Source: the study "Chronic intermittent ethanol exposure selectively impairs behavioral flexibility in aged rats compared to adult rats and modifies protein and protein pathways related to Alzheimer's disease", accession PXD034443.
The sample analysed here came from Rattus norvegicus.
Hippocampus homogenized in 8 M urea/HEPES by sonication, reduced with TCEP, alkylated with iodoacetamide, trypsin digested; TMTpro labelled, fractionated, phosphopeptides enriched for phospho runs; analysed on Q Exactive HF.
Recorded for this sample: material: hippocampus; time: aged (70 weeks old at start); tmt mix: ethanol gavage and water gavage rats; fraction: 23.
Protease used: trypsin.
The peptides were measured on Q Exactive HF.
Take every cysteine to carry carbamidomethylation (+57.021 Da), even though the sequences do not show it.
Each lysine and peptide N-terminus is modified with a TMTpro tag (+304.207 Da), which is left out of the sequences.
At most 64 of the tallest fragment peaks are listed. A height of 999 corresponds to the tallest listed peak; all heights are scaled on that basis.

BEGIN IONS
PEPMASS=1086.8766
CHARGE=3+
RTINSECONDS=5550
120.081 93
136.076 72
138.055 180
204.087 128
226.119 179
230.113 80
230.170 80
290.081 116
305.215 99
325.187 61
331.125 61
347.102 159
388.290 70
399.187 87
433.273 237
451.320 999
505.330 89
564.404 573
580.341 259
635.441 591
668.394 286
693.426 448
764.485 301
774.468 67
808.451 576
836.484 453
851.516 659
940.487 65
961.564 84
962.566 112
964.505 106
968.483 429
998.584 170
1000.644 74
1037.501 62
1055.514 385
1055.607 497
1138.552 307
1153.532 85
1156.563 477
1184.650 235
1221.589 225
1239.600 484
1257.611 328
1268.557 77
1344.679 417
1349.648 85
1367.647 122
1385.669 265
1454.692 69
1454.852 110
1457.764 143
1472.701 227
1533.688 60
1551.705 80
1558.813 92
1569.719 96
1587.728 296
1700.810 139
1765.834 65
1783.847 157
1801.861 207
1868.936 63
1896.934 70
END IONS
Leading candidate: QFLDCSTTQSDLTLCEGFSEALK
Est. probability: 99%
Could also be: none
Modified residues: only the fixed ones
Calculated monoisotopic mass: 3257.6081 Da
Error: -0.0 ppm
Matched intensity: 79%
Cleavages seen: 22 of 22
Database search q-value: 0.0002
Neutral mass: 3257.608 Da
Order not shown by the fragments: none
Explained peaks: 451.320: y1, 564.404: y2, 635.441: y3, 764.485: y4, 851.516: y5, 998.584: y6, 1055.607: y7, 1184.650: y8, 1344.679: y9, 1457.764: y10, 1558.813: y11, 433.273: b1, 580.341: b2, 693.426: b3, 808.451: b4, 968.483: b5, 1055.514: b6, 1156.563: b7, 1257.611: b8, 1385.669: b9, 1472.701: b10, 1587.728: b11, 1700.810: b12, 1801.861: b13, 1037.501: b6-18, 1138.552: b7-18, 1239.600: b8-18, 1367.647: b9-18, 1454.692: b10-18, 1569.719: b11-18, 1783.847: b13-18, 1896.934: b14-18, 940.487: a5, 230.113: int. TQ, 290.081: int. CE, 331.125: int. QSD, 347.102: int. CEG, 120.081: imm F, 305.215: intact tag